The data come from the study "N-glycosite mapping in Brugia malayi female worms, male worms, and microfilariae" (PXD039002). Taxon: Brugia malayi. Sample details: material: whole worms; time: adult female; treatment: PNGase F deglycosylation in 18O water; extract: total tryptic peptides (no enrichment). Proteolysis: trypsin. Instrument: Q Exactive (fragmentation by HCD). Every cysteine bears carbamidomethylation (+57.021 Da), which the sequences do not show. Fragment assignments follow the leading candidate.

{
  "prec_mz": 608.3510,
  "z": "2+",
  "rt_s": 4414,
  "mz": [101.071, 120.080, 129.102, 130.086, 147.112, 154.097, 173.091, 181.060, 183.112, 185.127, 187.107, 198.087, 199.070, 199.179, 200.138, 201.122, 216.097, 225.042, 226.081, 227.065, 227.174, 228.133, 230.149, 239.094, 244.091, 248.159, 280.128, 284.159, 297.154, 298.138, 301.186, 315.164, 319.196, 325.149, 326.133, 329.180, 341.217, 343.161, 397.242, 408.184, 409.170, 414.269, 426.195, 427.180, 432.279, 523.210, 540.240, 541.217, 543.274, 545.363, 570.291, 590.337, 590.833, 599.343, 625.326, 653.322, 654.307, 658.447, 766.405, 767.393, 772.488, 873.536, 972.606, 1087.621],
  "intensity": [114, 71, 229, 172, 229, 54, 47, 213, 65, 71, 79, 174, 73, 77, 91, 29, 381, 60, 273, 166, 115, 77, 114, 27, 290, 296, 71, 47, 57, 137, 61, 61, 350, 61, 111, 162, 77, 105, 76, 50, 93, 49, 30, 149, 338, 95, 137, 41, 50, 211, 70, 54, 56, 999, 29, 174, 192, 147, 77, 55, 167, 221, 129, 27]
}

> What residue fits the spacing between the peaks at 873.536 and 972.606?
The spacing of 99.070 matches valine (V), whose residue mass is 99.068.

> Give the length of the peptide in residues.
Residues: 11.

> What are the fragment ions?
101.071 a1+; 129.102 y1-H2O+; 130.086 y1-NH3+; 147.112 y1+; 173.091 int. AT; 183.112 int. VT-H2O; 185.127 int. LA; 199.179 int. LI-CO; 200.138 int. NL-CO; 201.122 int. VT; 216.097 a2+; 226.081 b2-H2O+; 227.065 b2-NH3+; 227.174 int. LI; 228.133 int. NL; 230.149 y2-H2O+; 244.091 b2+; 248.159 y2+; 301.186 y3-H2O+; 315.164 a3+; 319.196 y3+; 325.149 b3-H2O+; 326.133 b3-NH3+; 329.180 int. TNL; 341.217 int. NLI; 343.161 b3+; 414.269 y4-H2O+; 426.195 b4-H2O+; 427.180 b4-NH3+; 432.279 y4+; 540.240 b5-H2O+; 541.217 b5-NH3+; 545.363 y5+; 599.343 parent-H2O++; 653.322 b6-H2O+; 654.307 b6-NH3+; 658.447 y6+; 766.405 b7-H2O+; 767.393 b7-NH3+; 772.488 y7+; 873.536 y8+; 972.606 y9+; 1087.621 y10+

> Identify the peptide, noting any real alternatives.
{"QDVTNLILATK": "firm"}

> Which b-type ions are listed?
b2 and b3.

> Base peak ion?
Assignment for m/z 599.343: parent-H2O++, i.e. the whole peptide after loss of water.

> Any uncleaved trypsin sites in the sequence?
Count: 0.